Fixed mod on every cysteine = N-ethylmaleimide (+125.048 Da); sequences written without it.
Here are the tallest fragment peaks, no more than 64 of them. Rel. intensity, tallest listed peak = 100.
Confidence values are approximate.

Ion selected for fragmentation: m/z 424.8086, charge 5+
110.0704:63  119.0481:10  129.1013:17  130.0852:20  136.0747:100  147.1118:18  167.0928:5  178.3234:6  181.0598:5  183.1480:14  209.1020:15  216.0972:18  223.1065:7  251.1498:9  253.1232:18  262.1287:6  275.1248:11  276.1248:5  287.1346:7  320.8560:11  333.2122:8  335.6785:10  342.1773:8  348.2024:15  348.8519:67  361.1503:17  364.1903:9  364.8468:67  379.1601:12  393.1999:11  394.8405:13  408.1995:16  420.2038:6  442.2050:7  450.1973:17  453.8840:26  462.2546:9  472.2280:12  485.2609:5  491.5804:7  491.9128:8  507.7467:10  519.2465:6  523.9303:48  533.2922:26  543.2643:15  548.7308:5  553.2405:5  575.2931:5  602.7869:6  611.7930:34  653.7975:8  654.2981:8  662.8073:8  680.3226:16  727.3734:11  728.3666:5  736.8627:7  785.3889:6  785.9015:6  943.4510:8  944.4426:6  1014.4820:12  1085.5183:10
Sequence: YSQATPLHHAASEGHAESVK
Estimated confidence: 0.99
Modifications: none; Elemental formula: C91H138N28O31; Explained intensity: 68%; Residues the ladder does not order: Y1-Q3, S12-E13, S18-V19
Marked peaks: 110.0704 = immonium H | 129.1013 = y1-H2O+ | 130.0852 = y1-NH3+ | 136.0747 = immonium Y | 147.1118 = y1+ | 209.1020 = internal-HA | 216.0972 = internal-SQ | 223.1065 = a2+ | 251.1498 = internal-LH | 275.1248 = internal-HH | 287.1346 = internal-SQA | 333.2122 = y3+ | 335.6785 = y6++ | 348.2024 = internal-PLH | 361.1503 = b3-H2O+ | 364.1903 = y7++ | 379.1601 = b3+ | 393.1999 = b11+++ | 408.1995 = y12+++ | 450.1973 = b4+ | 453.8840 = y13+++ | 462.2546 = y4+ | 472.2280 = y9++ | 485.2609 = internal-PLHH | 491.5804 = y14+++ | 491.9128 = y14+++ isotope | 507.7467 = y10++ | 523.9303 = y15+++ | 533.2922 = y5+ | 543.2643 = y11++ | 602.7869 = y12-H2O++ | 611.7930 = y12++ | 680.3226 = y13++ | 727.3734 = y7+ | 736.8627 = y14++ | 785.3889 = y15++ | 943.4510 = y9+ | 1014.4820 = y10+ | 1085.5183 = y11+

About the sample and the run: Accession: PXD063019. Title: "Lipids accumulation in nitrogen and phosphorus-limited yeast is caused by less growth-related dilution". Species listed for the study: Yarrowia lipolytica and Rhodotorula toruloides. Recorded for this sample: strain: IFO0880; material: cells; method: label-free data-dependent acquisition, Orbitrap Fusion Lumos. Digestion protease: trypsin. The technique used to fragment the peptides was HCD.